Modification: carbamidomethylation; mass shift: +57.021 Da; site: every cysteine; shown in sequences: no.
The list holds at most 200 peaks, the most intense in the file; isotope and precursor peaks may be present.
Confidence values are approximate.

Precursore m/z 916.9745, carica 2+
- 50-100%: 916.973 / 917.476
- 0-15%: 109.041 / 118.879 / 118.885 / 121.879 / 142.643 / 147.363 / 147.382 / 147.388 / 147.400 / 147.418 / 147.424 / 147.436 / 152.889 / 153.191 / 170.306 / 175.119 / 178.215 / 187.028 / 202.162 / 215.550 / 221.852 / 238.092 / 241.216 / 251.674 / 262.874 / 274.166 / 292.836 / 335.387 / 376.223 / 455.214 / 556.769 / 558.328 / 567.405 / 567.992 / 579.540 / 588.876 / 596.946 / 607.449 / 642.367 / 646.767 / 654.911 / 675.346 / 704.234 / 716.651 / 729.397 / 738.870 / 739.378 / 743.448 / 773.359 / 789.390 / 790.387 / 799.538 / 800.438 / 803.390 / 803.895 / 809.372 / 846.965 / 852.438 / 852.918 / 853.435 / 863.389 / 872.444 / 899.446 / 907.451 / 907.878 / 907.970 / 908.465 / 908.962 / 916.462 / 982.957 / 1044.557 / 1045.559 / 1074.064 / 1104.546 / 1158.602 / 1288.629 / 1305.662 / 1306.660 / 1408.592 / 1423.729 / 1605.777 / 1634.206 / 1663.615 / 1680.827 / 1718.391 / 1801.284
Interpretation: KVEGNFNPFASPQKNR
Assignment confidence: confident
Modified residues: none | Formula: C81H125N25O24 | Monoisotopic mass: 1831.9329 Da | Precursor error: +0.8 ppm | Intensity explained: 88% | Bond coverage: 11 of 15 | Measured neutral mass: 1831.934 Da | Stretches of unproven order: G4-N5, P8-F9, Q13-N15
Peak assignments: 175.119: y1, 642.367: y5, 675.346: b6, 729.397: y6, 738.870: y13^2, 739.378: y13^2 13C, 789.390: b7, 790.387: b7 13C, 800.438: y7, 803.390: y14^2, 803.895: y14^2 13C, 852.918: y15^2, 907.970: parent-H2O^2, 908.465: parent-NH3^2, 908.962: parent-NH3^2 13C, 916.973: parent^2, 917.476: parent^2 13C, 1044.557: y9, 1045.559: y9 13C, 1104.546: b10, 1158.602: y10, 1288.629: b12, 1305.662: y11, 1306.660: y11 13C, 1605.777: y14

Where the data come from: Which fragmentation method? HCD. These are synthetic peptides, not a digest.